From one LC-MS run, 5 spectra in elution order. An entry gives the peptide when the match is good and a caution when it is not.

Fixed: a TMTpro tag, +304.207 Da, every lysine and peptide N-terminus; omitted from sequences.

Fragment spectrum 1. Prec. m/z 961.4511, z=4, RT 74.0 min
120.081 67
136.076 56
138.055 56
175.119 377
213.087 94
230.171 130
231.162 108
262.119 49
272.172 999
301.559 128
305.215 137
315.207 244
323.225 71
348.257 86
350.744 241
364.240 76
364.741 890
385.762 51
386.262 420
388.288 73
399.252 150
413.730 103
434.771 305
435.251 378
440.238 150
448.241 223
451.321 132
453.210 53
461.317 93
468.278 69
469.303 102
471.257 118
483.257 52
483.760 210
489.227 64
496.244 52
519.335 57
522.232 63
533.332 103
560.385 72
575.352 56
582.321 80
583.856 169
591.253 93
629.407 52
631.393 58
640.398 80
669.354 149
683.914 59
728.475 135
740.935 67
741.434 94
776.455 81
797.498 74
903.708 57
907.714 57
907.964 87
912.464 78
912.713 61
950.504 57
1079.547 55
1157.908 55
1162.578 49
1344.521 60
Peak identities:
- 175.119: y1 +R
- 453.210: y3 +YD
- 469.303: b3 2+ +KAE
- 533.332: b5 2+ +GA
- 583.856: b6 2+ +T
- 640.398: b7 2+ +L
- 683.914: b8 2+ +S
- 740.935: b9 2+ +N
- 776.455: b10 2+ +A
- 522.232: y4-H3PO4
- 631.393: b7-H2O 2+
- 136.076: immonium Y
- 305.215: whole tag
- 741.434: b9 2+ iso1
Putative peptide: KAEGATLSNATGAVESTSQAGDRGSVS(+79.97)S(+79.97)YDR via the M+2 peak, 25% / KAEGATLSNATGAVESTSQAGDRGS(+79.97)VSS(+79.97)YDR via the M+2 peak, 10% / KAEGATLSNATGAVESTS(+79.97)QAGDRGSVSS(+79.97)YDR via the M+2 peak, 10% / KAEGATLSNATGAVES(+79.97)TSQAGDRGSVSS(+79.97)YDR via the M+2 peak, 10%
The doubt is over which residue is modified.
Precursor neutral mass: 3841.775 Da (M+2 peak)

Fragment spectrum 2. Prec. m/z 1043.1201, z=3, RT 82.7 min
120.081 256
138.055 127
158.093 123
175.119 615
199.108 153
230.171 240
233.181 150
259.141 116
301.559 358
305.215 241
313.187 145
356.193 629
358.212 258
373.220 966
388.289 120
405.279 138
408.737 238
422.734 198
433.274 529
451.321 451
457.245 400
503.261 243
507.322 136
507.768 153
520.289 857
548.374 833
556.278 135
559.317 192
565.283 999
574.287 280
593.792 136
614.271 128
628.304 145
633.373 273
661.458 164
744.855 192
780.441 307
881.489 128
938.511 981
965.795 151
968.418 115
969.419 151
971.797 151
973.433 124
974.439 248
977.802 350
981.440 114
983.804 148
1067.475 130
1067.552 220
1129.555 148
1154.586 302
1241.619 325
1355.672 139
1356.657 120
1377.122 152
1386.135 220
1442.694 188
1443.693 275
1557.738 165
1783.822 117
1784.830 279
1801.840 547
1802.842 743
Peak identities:
- 175.119: y1 +R
- 373.220: y3 +PT
- 520.289: y4 +F
- 633.373: y5 +I
- 780.441: y6 +F
- 881.489: y7 +T
- 938.511: y8 +G
- 1067.552: y9 +E
- 1154.586: y10 +S
- 1241.619: y11 +S
- 1355.672: y12 +N
- 1442.694: y13 +S
- 1801.840: y17
- 433.274: b1 +Q
- 158.093: y1-NH3
- 259.141: y2-NH3
- 356.193: y3-NH3
- 503.261: y4-NH3
- 1783.822: y17-H2O
- 559.317: b3-H3PO4
- 358.212: b4-H3PO4 2+
- 422.734: b5-H3PO4 2+
- 614.271: b8-H3PO4 2+
- 405.279: a1
- 199.108: internal-PT
- 120.081: immonium F
- 305.215: whole tag
- 1443.693: y13 iso1
- 1784.830: y17-H2O iso1
- 1802.842: y17 iso1
Putative peptide: QGS(+79.97)RES(+79.97)TDGSTNSNSSEGTFIFPTR via the M+1 peak, 50% / QGS(+79.97)RESTDGS(+79.97)TNSNSSEGTFIFPTR via the M+1 peak, 15% / QGS(+79.97)REST(+79.97)DGSTNSNSSEGTFIFPTR via the M+1 peak, 15% / QGS(+79.97)RESTDGST(+79.97)NSNSSEGTFIFPTR via the M+1 peak, 10%
The doubt is over which residue is modified.
Source protein: Regulating synaptic membrane exocytosis protein 3 (Rims3, Q80U57)
Residues: 102-126
Precursor neutral mass: 3126.338 Da (M+1 peak)

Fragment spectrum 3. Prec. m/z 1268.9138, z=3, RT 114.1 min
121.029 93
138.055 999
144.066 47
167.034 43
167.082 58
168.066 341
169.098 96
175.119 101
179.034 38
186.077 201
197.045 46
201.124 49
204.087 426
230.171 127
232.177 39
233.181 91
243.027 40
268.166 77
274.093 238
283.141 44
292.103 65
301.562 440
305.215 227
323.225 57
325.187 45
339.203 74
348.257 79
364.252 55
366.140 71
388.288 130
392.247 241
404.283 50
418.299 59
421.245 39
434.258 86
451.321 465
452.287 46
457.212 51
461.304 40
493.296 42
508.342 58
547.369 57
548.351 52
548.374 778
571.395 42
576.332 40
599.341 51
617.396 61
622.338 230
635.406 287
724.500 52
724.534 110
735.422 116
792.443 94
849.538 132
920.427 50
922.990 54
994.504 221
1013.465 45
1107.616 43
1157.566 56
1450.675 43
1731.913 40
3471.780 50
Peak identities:
- 451.321: y1 +K
- 548.374: y2 +P
- 635.406: y3 +S
- 849.538: y5 +TI
- 392.247: b1 +S
- 493.296: b2 +T
- 622.338: b3 +E
- 735.422: b4 +L
- 792.443: b5 +G
- 994.504: b7 +SD
- 1157.566: b8 +Y
- 617.396: y3-H2O
- 364.252: a1
- 305.215: whole tag
Putative peptide: STELGSDYY(+79.97)ELS(+79.97)DSRGSAQ(+0.98)ESLDTISPK, 15% / STELGSDYY(+79.97)ELSDSRGSAQES(+79.97)LDTISPK via the M+1 peak, 15% / STELGSDYYELSDS(+79.97)RGSAQES(+79.97)LDTISPK via the M+1 peak, 10% / STELGSDYY(+79.97)ELS(+79.97)DSRGSAQESLDTISPK via the M+1 peak, 10%
Precursor neutral mass: 3803.720 Da

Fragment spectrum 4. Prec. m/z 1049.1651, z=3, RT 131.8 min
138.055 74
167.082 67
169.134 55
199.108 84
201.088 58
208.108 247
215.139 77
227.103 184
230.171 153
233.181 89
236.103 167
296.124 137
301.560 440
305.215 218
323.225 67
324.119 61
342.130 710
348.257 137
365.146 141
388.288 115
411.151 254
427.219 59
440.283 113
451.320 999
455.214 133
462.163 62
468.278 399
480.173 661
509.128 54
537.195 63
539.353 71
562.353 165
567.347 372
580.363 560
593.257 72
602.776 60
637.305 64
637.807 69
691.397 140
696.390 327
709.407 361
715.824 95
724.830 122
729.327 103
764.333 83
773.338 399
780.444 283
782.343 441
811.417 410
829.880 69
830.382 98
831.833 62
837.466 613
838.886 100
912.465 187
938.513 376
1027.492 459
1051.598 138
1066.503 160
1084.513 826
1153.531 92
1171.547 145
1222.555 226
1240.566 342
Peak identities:
- 451.320: y1 +K
- 580.363: y2 +E
- 709.407: y3 +E
- 780.444: y4 +A
- 837.466: y5 +G
- 938.513: y6 +T
- 1051.598: y7 +L
- 468.278: b1 +Y
- 567.347: b2 +V
- 696.390: b3 +E
- 811.417: b4 +D
- 912.465: b5 +T
- 1027.492: b6 +D
- 1084.513: b7 +G
- 1171.547: b8 +S
- 562.353: y2-H2O
- 691.397: y3-H2O
- 1066.503: b7-H2O
- 1153.531: b8-H2O
- 1240.566: b9-H3PO4
- 440.283: a1
- 539.353: a2
- 199.108: internal-PE-CO
- 201.088: internal-AE
- 215.139: internal-LT
- 227.103: internal-PE
- 324.119: internal-PED-H2O
- 342.130: internal-PED
- 455.214: internal-PEDL
- 509.128: internal-S(+79.97)PED
- 305.215: whole tag
Putative peptide: YVEDTDGSS(+79.97)PEDLMAVLTGAEEK via the M+1 peak, 98%
Elemental formula: C119[13C]14H213N26[15N]4O52PS
Theoretical neutral mass: 3143.4755 Da
Explained intensity: 64%
Source protein: Reticulon-3 (Rtn3, Q9ES97)
Residues: 589-611
Precursor neutral mass: 3144.473 Da (M+1 peak)

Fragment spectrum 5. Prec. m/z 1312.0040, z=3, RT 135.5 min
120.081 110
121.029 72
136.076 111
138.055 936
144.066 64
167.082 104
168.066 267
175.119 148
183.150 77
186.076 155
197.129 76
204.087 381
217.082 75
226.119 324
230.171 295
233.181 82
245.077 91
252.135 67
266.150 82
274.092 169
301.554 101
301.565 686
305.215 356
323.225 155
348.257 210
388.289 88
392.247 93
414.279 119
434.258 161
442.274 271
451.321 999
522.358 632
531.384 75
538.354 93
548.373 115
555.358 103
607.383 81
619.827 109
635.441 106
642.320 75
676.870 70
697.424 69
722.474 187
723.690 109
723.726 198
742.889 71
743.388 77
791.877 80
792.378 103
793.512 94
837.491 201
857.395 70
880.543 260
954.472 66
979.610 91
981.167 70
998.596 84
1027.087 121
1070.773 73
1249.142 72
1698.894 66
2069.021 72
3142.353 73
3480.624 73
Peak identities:
- 451.321: y1 +K
- 522.358: y2 +A
- 635.441: y3 +L
- 722.474: y4 +S
- 793.512: y5 +A
- 880.543: y6 +S
- 979.610: y7 +V
- 442.274: b1 +H
- 555.358: b2 +L
- 791.877: b12 2+
- 857.395: b13 2+ +M
- 837.491: b5-H3PO4
- 742.889: b12-H3PO4 2+
- 414.279: a1
- 305.215: whole tag
- 743.388: b12-H3PO4 2+ iso1
- 792.378: b12 2+ iso1
Putative peptide: HLS(+79.97)NVSSTGSIDMVDSPQLATLADEVSASLAK via the M+2 peak, 50% / HLSNVS(+79.97)STGSIDMVDSPQLATLADEVSASLAK via the M+2 peak, 15% / HLSNVSS(+79.97)TGSIDMVDSPQLATLADEVSASLAK via the M+2 peak, 10% / HLSNVSSTGS(+79.97)IDMVDSPQLATLADEVSASLAK via the M+2 peak, 5%
The doubt is over which residue is modified.
Source protein: Microtubule-associated protein tau (Mapt, P10637)
Residues: 699-730
Precursor neutral mass: 3932.990 Da (M+2 peak)

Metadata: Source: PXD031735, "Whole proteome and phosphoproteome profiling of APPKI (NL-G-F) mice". Material from Mus musculus was analysed. Recorded for this sample: material: brain. Digestion was done with trypsin. Spectra were recorded on Q Exactive HF using HCD fragmentation.